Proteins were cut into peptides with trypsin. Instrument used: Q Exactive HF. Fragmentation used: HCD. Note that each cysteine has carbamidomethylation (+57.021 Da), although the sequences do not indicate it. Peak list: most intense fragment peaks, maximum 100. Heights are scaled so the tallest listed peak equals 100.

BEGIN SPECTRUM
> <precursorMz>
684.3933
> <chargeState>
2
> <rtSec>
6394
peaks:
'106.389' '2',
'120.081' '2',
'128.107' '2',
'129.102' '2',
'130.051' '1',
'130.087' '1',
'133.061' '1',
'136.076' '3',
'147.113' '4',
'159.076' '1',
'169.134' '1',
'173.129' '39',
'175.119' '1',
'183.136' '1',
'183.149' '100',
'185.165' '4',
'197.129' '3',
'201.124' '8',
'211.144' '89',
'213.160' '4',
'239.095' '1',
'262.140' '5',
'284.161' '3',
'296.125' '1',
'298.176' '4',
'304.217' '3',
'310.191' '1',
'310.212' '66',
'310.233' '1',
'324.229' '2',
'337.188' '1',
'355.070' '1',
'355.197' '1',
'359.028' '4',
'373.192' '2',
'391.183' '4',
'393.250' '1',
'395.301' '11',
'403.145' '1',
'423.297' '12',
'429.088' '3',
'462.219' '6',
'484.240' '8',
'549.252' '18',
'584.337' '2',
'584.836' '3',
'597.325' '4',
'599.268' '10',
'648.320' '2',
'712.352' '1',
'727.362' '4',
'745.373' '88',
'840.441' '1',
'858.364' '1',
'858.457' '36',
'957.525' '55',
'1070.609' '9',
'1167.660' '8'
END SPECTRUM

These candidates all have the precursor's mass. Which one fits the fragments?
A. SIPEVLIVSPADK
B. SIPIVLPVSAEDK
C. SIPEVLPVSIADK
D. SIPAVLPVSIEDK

The answer is SIPIVLPVSAEDK, option B. Matched b and y ions by option: 7 for A, 15 for B, 7 for C and 8 for D.

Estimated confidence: confident
Fragment ions:
147.113,y1
262.140,y2
391.183,y3
462.219,y4
549.252,y5
648.320,y6
745.373,y7
373.192,y7^2
858.457,y8
957.525,y9
1070.609,y10
1167.660,y11
584.337,y11^2
201.124,b2
298.176,b3
129.102,y1-18
130.087,y1-17
727.362,y7-18
840.441,y8-18
393.250,b4-18
173.129,a2
159.076,int SA
169.134,int PV-28
183.149,int IP-28
185.165,int IV-28
197.129,int PV
211.144,int IP
213.160,int IV
284.161,int PVS
310.212,int PIV
324.229,int IPI
355.197,int PVSA
403.145,int SAED
423.297,int IPIV
484.240,int PVSAE
599.268,int PVSAED